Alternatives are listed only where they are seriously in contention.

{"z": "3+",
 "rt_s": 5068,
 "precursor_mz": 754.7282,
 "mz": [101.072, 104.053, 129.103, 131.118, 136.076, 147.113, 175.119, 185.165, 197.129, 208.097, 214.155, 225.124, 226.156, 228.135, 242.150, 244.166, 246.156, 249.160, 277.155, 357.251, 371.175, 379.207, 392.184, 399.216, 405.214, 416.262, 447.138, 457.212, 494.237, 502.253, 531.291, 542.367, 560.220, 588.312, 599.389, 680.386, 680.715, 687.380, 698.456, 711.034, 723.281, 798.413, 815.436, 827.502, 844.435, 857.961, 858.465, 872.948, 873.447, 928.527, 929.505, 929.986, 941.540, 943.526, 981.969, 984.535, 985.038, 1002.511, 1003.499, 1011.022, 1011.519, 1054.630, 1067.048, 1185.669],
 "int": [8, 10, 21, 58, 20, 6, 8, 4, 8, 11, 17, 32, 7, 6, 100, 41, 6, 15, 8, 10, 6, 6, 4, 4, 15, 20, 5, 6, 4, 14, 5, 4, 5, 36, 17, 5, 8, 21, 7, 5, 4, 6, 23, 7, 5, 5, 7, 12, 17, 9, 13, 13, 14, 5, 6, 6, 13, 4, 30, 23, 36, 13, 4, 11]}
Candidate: LQYLDSDELMLNEVGGKLPK [confident, 99%]
Mods: none; Monoisotopic mass: 2261.1613 Da; Matched intensity: 58%; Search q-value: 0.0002; Measured neutral mass: 2261.163 Da; Residues the ladder does not order: L1-Q2, S6-L9, G16-K17
Marked peaks: 147.11 (y1); 244.17 (y2); 357.25 (y3); 542.37 (y5); 599.39 (y6); 698.46 (y7); 827.50 (y8); 941.54 (y9); 1054.63 (y10); 1185.67 (y11); 815.44 (y15(2+)); 872.95 (y16(2+)); 1011.02 (y18(2+)); 242.15 (b2); 405.21 (b3); 129.10 (y1-18); 226.16 (y2-18); 1002.51 (y18-17(2+)); 225.12 (b2-17); 214.16 (a2); 228.14 (int LN); 249.16 (int YL-28); 277.16 (int YL); 392.18 (int YLD); 447.14 (int DSDE); 101.07 (Q immonium); 104.05 (M immonium); 136.08 (Y immonium); 873.45 (y16(2+) 13C); 1011.52 (y18(2+) 13C)

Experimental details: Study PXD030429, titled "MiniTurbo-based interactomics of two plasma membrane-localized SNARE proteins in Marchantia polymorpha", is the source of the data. This one is from Marchantia polymorpha. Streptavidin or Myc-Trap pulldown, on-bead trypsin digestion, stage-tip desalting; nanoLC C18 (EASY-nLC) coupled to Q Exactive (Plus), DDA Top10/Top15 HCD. Enzyme used for proteolysis: trypsin. The peptide ions were fragmented by HCD; the mass spectrometer was Q Exactive.